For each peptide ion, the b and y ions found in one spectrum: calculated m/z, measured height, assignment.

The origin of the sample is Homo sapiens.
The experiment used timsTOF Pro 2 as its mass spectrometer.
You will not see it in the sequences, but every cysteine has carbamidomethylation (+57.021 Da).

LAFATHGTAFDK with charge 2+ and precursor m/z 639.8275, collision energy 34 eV
262.140 61 y2
504.282 60 b5
581.293 94 y5
638.314 43 y6
641.341 15 b6
775.373 100 y7
799.410 67 b8
870.447 48 b9
876.421 36 y8
947.458 66 y9
1094.526 16 y10
1132.542 43 b11
1165.564 33 y11

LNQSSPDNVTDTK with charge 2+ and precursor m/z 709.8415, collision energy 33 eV
228.134 44 b2
356.193 50 b3
363.187 100 y3
443.225 85 b4
464.235 55 y4
530.257 32 b5
563.304 52 y5
627.310 82 b6
677.346 55 y6
742.337 32 b7
792.373 47 y7
889.426 76 y8
976.458 67 y9
1056.496 73 b10
1063.490 49 y10
1171.523 48 b11
1191.549 59 y11

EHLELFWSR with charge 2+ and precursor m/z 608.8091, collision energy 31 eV
262.151 10 y2
267.109 20 b2
380.193 11 b3
448.230 9 y3
509.235 11 b4
595.299 27 y4
622.320 9 b5
708.383 26 y5
769.388 11 b6
837.425 92 y6
950.509 100 y7
955.467 11 b7

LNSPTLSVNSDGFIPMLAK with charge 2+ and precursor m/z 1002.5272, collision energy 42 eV
331.234 56 y3
412.219 25 b4
559.327 80 y5
626.351 58 b6
672.411 10 y6
713.383 43 b7
812.451 100 b8
819.480 26 y7
876.501 29 y8
926.494 45 b9
991.528 65 y9
1078.560 46 y10
1128.553 10 b11
1192.603 53 y11
1291.672 56 y12
1332.643 27 b13
1378.703 27 y13
1445.727 49 b14

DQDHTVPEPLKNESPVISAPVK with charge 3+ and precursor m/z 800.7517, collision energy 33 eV
343.234 38 y3
359.120 35 b3
414.271 29 y4
496.179 36 b4
597.226 100 b5
614.387 37 y6
687.836 49 b12++
691.406 19 y13++
696.295 69 b6
713.456 35 y7
739.932 49 y14++
752.357 17 b13++
795.873 22 b14++
810.508 31 y8
852.980 59 y16++
893.934 14 b16++
897.540 39 y9
902.514 45 y17++
922.390 9 b8
950.476 8 b17++
953.038 7 y18++
993.992 38 b18++
1026.583 16 y10
1029.510 63 b19++
1079.081 34 y20++
1132.527 38 b10
1140.626 7 y11
1260.622 36 b11